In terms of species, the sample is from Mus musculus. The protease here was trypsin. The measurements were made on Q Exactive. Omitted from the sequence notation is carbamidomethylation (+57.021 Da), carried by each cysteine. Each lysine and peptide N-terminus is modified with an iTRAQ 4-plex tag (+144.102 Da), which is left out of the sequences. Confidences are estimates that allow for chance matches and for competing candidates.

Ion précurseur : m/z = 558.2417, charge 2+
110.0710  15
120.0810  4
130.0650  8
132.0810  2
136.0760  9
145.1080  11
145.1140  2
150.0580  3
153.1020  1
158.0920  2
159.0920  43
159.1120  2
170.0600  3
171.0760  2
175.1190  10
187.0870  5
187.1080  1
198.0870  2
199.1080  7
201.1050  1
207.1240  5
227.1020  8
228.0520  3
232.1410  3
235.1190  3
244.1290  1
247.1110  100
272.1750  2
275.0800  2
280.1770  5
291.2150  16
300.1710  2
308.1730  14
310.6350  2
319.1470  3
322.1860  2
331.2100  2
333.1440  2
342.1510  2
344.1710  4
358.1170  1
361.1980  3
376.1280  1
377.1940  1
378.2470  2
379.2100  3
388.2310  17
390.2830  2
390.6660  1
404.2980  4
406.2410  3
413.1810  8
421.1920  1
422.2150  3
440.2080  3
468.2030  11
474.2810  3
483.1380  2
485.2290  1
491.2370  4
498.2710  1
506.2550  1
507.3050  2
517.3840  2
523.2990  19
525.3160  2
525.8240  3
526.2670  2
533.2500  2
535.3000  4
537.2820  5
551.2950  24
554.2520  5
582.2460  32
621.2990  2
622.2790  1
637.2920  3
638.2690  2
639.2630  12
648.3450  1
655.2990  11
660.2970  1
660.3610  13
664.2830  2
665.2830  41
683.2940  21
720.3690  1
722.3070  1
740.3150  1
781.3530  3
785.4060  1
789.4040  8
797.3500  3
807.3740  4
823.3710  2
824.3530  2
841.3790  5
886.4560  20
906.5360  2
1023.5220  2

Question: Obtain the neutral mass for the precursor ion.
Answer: Computed: 1114.469 Da. Method: (m/z − 1.00728) × 2.

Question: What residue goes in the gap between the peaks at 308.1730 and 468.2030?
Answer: They sit 160.0300 apart, and that matches cysteine (C) with carbamidomethylation (residue mass 160.0306).

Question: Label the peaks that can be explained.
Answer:
m/z 247.1110: y2
m/z 159.0920: imm. W
m/z 665.2830: b4-H2O
m/z 582.2460: b3
m/z 683.2940: b4
m/z 308.1730: b1
m/z 468.2030: b2
m/z 145.1080: cleaved tag
m/z 655.2990: a4
m/z 136.0760: imm. Y
m/z 554.2520: a3
m/z 280.1770: a1
m/z 150.0580: y1
m/z 440.2080: a2
m/z 275.0800: internal CN
m/z 376.1280: internal CNT
m/z 358.1170: internal CNT-H2O

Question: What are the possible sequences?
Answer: YCNTWPM
P(correct): 0.95

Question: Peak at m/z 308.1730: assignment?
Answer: The m/z 308.1730 peak is b1, meaning the first residue (Y), charge 1+.

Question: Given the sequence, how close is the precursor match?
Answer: Calc. m/z 558.2422, error -0.8 ppm.